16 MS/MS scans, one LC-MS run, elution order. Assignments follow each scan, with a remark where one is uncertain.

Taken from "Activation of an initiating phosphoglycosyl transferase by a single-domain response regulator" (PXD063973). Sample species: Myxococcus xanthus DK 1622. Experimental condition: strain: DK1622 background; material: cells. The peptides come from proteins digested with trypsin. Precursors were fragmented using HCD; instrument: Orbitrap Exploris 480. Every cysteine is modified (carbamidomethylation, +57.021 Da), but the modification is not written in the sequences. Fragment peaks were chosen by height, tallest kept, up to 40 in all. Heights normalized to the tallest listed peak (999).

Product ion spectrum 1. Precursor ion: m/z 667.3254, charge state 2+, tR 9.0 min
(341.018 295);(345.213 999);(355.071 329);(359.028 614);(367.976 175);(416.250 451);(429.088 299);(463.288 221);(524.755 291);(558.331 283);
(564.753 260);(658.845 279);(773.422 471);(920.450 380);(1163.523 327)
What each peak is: [(345.213, "y3"), (416.250, "y4"), (524.755, "y10++"), (558.331, "y6"), (773.422, "y8"), (920.450, "y9"), (1163.523, "y11")]
Peptide call: AVDQM[Oxidation]SQAAAPTK
Confidence: 0.99
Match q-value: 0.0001; Source protein: DUF1521 domain-containing protein (MXAN_2458, Q1D9J5)

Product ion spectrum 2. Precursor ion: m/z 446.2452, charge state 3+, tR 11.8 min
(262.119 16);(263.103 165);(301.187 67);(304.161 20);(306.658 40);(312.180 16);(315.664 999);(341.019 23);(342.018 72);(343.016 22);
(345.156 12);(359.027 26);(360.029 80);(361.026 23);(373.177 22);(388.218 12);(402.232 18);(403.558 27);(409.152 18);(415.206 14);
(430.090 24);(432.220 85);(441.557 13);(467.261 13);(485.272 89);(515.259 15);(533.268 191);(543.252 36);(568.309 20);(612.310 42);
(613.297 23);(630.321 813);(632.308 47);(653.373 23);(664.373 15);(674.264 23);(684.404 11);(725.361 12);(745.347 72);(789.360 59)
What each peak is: [(301.187, "y3"), (403.558, "y12+++"), (684.404, "y7")]
Peptide call: AGPEALNPSKAPGK
Confidence: 0.60
Another precursor seems to contribute: FDPTQER [z=2] - b2 263.103, y2 304.161, y3 432.220, y4 533.268, y5 630.321, y6 745.347

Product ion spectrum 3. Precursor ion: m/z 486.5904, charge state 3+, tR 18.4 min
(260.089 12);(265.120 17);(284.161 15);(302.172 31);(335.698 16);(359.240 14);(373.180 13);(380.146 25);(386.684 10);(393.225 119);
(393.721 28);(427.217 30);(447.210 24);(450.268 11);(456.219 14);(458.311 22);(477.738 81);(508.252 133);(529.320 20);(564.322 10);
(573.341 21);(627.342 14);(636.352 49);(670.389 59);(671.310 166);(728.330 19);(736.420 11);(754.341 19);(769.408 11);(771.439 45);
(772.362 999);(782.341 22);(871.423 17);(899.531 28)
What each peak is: [(335.698, "y6++"), (359.240, "y3"), (450.268, "y8++"), (458.311, "y4"), (564.322, "y10++"), (573.341, "y5"), (627.342, "y12-H2O++"), (636.352, "y12++"), (670.389, "y6"), (771.439, "y7"), (899.531, "y8")]
Peptide call: DAGSDIKTPDVIAR
Confidence: 0.90
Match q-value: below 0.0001; Source protein: Methionine aminopeptidase (map, Q1CWM6)

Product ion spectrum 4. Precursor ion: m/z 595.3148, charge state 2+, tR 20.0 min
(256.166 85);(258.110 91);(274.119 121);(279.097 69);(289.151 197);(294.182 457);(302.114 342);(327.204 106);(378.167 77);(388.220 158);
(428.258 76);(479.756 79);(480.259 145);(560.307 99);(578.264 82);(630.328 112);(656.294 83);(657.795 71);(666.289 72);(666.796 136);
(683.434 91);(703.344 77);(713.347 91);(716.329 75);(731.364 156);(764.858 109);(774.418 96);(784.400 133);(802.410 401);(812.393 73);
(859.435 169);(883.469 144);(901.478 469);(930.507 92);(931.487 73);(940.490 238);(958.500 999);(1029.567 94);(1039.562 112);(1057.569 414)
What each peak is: [(256.166, "internal VGV"), (274.119, "internal SW"), (289.151, "y3"), (327.204, "internal AVGV"), (388.220, "y4"), (479.756, "b9++"), (560.307, "y6"), (630.328, "b5"), (774.418, "a7"), (784.400, "b7-H2O"), (802.410, "b7"), (883.469, "b8-H2O"), (901.478, "b8"), (930.507, "a9"), (940.490, "b9-H2O"), (958.500, "b9"), (1029.567, "a10"), (1039.562, "b10-H2O"), (1057.569, "b10")]
Peptide call: VKESWTAVGVN
Confidence: 0.99
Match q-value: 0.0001; Source protein: Peptidase, M4 (Thermolysin) family (MXAN_2754, Q1D8Q2)

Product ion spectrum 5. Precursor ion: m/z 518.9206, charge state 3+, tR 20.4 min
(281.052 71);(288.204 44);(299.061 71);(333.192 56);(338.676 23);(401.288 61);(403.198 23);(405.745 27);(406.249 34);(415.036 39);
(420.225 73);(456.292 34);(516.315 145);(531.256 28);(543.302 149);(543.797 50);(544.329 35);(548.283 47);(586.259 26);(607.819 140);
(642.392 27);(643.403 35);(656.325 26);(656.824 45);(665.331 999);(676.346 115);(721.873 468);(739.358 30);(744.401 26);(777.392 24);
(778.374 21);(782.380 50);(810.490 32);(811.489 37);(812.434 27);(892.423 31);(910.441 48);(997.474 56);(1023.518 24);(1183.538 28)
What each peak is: [(288.204, "y2"), (338.676, "y5++"), (401.288, "y3"), (403.198, "b3-H2O"), (516.315, "y4"), (676.346, "y5"), (777.392, "y6"), (892.423, "y7")]
Peptide call: EKYIEDTCDLIR
Confidence: 0.90
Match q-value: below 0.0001

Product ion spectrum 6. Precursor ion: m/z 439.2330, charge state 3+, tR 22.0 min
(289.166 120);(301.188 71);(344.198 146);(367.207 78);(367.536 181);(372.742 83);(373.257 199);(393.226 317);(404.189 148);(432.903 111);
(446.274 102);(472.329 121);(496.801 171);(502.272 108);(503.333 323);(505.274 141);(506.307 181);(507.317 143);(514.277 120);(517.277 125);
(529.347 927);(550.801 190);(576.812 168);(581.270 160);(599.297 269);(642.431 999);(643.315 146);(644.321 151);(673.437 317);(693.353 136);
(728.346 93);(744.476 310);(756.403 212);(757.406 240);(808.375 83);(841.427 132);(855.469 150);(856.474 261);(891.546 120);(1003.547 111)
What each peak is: [(372.742, "y7++"), (446.274, "y8++"), (496.801, "y9++"), (503.333, "y4"), (576.812, "y10++"), (673.437, "y6"), (744.476, "y7"), (891.546, "y8")]
Peptide call: YCTFAGLSLRK
Confidence: 0.99
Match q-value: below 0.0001; Source protein: Pentapeptide repeat domain protein (MXAN_3687, Q1D649)
Another precursor seems to contribute: NVPFVIETTHR [z=3] - y4 514.277, y5 643.315, y6 756.403, y7 855.469

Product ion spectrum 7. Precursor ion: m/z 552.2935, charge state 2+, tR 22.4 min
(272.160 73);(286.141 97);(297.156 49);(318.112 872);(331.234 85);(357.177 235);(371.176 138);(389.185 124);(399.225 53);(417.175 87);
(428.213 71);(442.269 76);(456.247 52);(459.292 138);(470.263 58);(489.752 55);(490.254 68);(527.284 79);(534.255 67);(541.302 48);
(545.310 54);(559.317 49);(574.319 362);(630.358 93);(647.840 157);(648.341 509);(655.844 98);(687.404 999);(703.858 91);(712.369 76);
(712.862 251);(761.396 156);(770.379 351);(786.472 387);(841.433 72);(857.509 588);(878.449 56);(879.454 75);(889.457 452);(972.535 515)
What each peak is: [(286.141, "internal DAV"), (318.112, "b3"), (331.234, "y3"), (357.177, "internal IDQ"), (399.225, "internal DAVI"), (428.213, "internal DQIA"), (442.269, "y4-NH3"), (456.247, "internal VIDQ"), (459.292, "y4"), (470.263, "internal IDQI"), (574.319, "y5"), (687.404, "y6"), (786.472, "y7"), (857.509, "y8"), (972.535, "y9")]
Peptide call: MDAVIDQIAK
Confidence: 0.99
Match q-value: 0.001; Source protein: Arginine--tRNA ligase (argS, Q1D785)

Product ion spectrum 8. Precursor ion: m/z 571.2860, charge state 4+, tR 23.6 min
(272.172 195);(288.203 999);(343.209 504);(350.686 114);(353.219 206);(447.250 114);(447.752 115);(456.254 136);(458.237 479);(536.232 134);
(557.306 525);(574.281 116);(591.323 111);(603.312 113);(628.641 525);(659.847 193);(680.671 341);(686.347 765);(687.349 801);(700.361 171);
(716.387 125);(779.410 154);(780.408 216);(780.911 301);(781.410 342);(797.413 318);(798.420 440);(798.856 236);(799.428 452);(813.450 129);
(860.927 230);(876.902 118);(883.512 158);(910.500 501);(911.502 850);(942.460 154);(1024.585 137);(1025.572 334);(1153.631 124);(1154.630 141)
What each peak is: [(288.203, "y2"), (350.686, "y6++"), (574.281, "y14+++"), (591.323, "y10++"), (603.312, "y5"), (628.641, "y15+++"), (659.847, "y11++"), (680.671, "y17+++"), (700.361, "y6"), (716.387, "y12++"), (780.911, "y13++"), (781.410, "y13++ iso1"), (813.450, "y7"), (860.927, "y14++"), (942.460, "y15++")]
Peptide call: ELGVYCEIHRPDLPAEDIR
Confidence: 0.98
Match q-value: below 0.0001; Source protein: GMP synthase [glutamine-hydrolyzing] (guaA, Q1D5W6)
Another precursor seems to contribute: ALRPEETLIEVDAPR [z=3] - y2 272.172, y3 343.209, y4 458.237, y5 557.306, y6 686.347, b7 797.413, y7 799.428, b8 910.500

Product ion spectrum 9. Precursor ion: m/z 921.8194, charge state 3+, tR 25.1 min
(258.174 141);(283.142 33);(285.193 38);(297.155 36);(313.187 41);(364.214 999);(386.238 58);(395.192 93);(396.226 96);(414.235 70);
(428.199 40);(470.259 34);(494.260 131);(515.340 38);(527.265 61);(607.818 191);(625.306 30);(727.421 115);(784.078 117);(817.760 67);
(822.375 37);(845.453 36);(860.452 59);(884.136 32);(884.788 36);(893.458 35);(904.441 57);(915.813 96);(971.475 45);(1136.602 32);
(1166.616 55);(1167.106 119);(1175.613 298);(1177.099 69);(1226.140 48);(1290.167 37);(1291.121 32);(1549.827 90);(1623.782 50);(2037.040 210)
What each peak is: [(258.174, "y4++"), (285.193, "a4"), (313.187, "b4"), (364.214, "y6++"), (386.238, "a5"), (396.226, "b5-H2O"), (414.235, "b5"), (470.259, "y8++"), (515.340, "y4"), (607.818, "y11++"), (727.421, "y6"), (860.452, "y24+++"), (915.813, "parent-H2O+++"), (971.475, "y17++"), (1166.616, "y21-H2O++"), (1167.106, "y21-NH3++"), (1175.613, "y21++"), (1226.140, "y22++"), (1290.167, "y24++"), (1549.827, "b15"), (2037.040, "b20")]
Peptide call: LAGATPVIVPTREEDGFAPDPDAIRR
Confidence: 0.90
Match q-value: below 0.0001; Source protein: Aminotransferase (MXAN_3386, Q1D6Z0)

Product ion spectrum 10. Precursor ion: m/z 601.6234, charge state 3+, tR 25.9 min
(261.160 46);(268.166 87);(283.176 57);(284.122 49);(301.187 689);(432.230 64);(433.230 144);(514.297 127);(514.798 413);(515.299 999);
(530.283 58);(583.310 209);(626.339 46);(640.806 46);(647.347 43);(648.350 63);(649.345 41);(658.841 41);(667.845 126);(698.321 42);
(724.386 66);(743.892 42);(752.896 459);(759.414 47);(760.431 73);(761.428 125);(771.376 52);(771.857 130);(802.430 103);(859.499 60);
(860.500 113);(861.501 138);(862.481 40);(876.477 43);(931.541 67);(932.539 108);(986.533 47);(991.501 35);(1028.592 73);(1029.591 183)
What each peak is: [(261.160, "b2"), (640.806, "y11++"), (698.321, "y12++"), (771.857, "y13++")]
Peptide call: LFFDGTEMTEKDLEK
Confidence: 0.60

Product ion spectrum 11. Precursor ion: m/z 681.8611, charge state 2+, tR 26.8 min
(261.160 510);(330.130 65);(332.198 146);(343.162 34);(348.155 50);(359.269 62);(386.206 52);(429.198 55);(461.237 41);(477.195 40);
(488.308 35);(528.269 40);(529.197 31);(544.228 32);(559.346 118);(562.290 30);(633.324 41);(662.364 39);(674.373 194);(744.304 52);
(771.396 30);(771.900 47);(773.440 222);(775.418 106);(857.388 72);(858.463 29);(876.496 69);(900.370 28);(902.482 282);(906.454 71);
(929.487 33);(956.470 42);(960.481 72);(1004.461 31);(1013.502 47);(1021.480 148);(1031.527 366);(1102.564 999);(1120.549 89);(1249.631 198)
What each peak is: [(261.160, "b2"), (330.130, "internal AEE"), (332.198, "b3"), (348.155, "internal FAE"), (359.269, "y3"), (429.198, "internal AEEV"), (461.237, "b4"), (477.195, "internal FAEE"), (488.308, "y4"), (559.346, "y5"), (674.373, "y6"), (773.440, "y7"), (902.482, "y8"), (1004.461, "b9"), (1031.527, "y9"), (1102.564, "y10"), (1249.631, "y11")]
Peptide call: IFAEEVDAELVK
Confidence: 0.99
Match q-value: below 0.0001; Source protein: protein-secreting ATPase (gspE, Q1D9E1)

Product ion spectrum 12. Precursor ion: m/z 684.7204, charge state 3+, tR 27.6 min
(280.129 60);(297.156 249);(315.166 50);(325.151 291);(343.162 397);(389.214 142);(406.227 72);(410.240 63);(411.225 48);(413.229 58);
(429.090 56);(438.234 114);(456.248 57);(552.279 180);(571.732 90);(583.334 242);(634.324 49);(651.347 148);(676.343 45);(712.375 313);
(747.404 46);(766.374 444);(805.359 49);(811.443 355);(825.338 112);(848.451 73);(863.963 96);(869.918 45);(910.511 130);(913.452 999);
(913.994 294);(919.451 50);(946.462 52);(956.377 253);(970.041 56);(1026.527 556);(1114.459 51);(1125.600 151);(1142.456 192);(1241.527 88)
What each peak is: [(634.324, "y5"), (747.404, "y6"), (848.451, "y7"), (863.963, "y15++"), (970.041, "y17++")]
Peptide call: LLVQRPPGTELTLEMVQK
Confidence: 0.90
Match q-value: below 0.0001; Source protein: Helicase HerA central domain-containing protein (MXAN_1591, Q1DBY0)
Another precursor seems to contribute: DSLHEQDMWVVEGLTHR [z=3] - y3 413.229, y5 583.334, y6 712.375, y7 811.443, b7 825.338, y8 910.511, b8 956.377, b9 1142.456, b10 1241.527

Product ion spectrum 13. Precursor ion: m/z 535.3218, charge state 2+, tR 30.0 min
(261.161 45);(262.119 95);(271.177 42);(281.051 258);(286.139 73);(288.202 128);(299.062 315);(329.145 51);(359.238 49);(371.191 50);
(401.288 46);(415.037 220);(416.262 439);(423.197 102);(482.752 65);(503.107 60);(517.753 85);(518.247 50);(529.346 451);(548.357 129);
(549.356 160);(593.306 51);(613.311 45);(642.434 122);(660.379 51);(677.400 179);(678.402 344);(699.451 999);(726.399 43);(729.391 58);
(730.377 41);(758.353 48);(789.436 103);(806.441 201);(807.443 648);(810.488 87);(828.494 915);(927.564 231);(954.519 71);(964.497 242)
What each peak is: [(271.177, "y2-NH3"), (286.139, "internal VEG"), (288.202, "y2"), (359.238, "y3"), (371.191, "b4"), (416.262, "y4"), (529.346, "y5"), (642.434, "y6"), (699.451, "y7"), (810.488, "y8-H2O"), (828.494, "y8"), (927.564, "y9")]
Peptide call: AAVEGLLGALR
Confidence: 0.99
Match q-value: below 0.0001; Source protein: Phenylalanine--tRNA ligase beta subunit (pheT, Q1D6D9)
Another precursor seems to contribute: NFEEFILR [z=2] - b2 262.119, y3 401.288, y4 548.357, y5 677.400, y6 806.441

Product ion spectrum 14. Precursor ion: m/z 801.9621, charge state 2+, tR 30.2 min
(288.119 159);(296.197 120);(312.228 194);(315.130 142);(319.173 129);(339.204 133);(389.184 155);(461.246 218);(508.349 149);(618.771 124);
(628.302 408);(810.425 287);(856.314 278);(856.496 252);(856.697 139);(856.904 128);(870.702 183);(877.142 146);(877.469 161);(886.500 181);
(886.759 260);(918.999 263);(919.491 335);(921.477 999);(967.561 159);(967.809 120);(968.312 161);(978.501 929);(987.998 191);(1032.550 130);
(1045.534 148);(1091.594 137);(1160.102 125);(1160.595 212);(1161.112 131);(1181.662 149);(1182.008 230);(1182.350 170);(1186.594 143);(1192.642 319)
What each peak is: [(312.228, "b3"), (319.173, "y3"), (461.246, "y9++"), (628.302, "y6"), (921.477, "y9"), (978.501, "y10"), (1091.594, "y11"), (1192.642, "y12")]
Peptide call: VLVVTLGPPVPPDGSR
Confidence: 0.90
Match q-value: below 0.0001; Source protein: Uncharacterized protein (MXAN_3392, Q1D6Y4)

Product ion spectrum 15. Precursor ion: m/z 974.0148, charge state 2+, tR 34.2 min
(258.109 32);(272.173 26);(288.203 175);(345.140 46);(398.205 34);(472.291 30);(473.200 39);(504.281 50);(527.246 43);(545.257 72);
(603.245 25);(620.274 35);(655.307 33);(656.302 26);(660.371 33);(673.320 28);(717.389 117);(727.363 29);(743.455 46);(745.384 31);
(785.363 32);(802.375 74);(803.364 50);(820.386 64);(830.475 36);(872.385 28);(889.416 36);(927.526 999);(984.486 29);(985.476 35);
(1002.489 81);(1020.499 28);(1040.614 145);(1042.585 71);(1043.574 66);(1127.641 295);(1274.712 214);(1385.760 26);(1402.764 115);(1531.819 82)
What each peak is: [(258.109, "internal QE"), (288.203, "y2"), (345.140, "internal SQE"), (398.205, "b4-H2O"), (473.200, "internal SQEQ"), (504.281, "y4"), (527.246, "b5-H2O"), (545.257, "b5"), (655.307, "b6-H2O"), (660.371, "y6"), (673.320, "b6"), (717.389, "y7"), (802.375, "b7-H2O"), (803.364, "b7-NH3"), (820.386, "b7"), (830.475, "y8"), (889.416, "b8-H2O"), (927.526, "y9"), (1002.489, "b9-H2O"), (1020.499, "b9"), (1040.614, "y10"), (1127.641, "y11"), (1274.712, "y12"), (1385.760, "y13-NH3"), (1402.764, "y13"), (1531.819, "y14")]
Peptide call: SLSQEQFSLPLGGVTDLR
Confidence: 0.99
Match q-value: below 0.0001; Source protein: Endonuclease MutS2 (mutS2, Q1D4Q8)

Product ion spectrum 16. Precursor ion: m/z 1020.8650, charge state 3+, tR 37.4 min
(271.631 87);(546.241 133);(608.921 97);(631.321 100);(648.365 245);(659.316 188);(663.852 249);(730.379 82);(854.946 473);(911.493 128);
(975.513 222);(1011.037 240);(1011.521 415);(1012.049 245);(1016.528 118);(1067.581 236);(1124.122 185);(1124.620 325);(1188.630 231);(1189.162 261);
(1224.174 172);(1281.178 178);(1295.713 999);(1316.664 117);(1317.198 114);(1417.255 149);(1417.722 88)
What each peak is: [(663.852, "y12++"), (854.946, "y16++"), (911.493, "y17++"), (975.513, "y18++"), (1011.037, "y19++"), (1067.581, "y20++"), (1124.122, "y21++"), (1124.620, "y21++ iso1"), (1188.630, "y22++"), (1224.174, "y23++"), (1281.178, "y24++")]
Peptide call: DIAEANAELLAQLPGIDPARIPSMQEAAR
Confidence: 0.90
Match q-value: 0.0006; Source protein: Transcription termination/antitermination protein NusA (nusA, Q1DAM8)